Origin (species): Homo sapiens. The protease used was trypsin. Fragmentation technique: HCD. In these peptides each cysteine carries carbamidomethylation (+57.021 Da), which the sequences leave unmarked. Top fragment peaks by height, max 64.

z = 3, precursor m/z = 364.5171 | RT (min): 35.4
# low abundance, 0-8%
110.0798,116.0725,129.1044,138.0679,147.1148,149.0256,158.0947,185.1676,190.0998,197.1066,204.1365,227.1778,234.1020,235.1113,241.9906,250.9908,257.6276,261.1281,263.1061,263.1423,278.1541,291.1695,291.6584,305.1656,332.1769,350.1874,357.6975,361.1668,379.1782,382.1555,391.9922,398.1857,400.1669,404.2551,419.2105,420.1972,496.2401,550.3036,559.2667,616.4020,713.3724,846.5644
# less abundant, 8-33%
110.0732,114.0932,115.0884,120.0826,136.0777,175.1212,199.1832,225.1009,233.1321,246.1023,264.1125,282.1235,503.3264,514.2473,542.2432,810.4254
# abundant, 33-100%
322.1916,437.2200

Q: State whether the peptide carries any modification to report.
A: No, nothing to report.

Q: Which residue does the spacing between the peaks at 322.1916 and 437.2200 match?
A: That is a gap of 115.0284, so it matches aspartate (D) (residue mass 115.0269).

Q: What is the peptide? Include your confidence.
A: {"GSHPYIDFR": "99%"}

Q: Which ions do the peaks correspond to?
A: 110.0732 is H immonium | 120.0826 is F immonium | 136.0777 is Y immonium | 158.0947 is y1-NH3 | 175.1212 is y1 | 197.1066 is internal SH-CO | 225.1009 is internal SH | 233.1321 is internal PY-CO | 235.1113 is internal DF-CO | 261.1281 is internal PY | 263.1061 is internal DF | 264.1125 is b3-H2O | 282.1235 is b3 | 305.1656 is y2-NH3 | 322.1916 is y2 | 361.1668 is b4-H2O | 379.1782 is b4 | 398.1857 is internal HPY | 419.2105 is y3-H2O | 420.1972 is y3-NH3 | 437.2200 is y3 | 514.2473 is a5 | 542.2432 is b5 | 550.3036 is y4 | 713.3724 is y5 | 810.4254 is y6

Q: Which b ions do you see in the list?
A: b3, b4 and b5.

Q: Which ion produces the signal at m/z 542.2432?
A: m/z 542.2432 is labelled b5, which refers to the first 5 residues (GSHPY), charge 1+.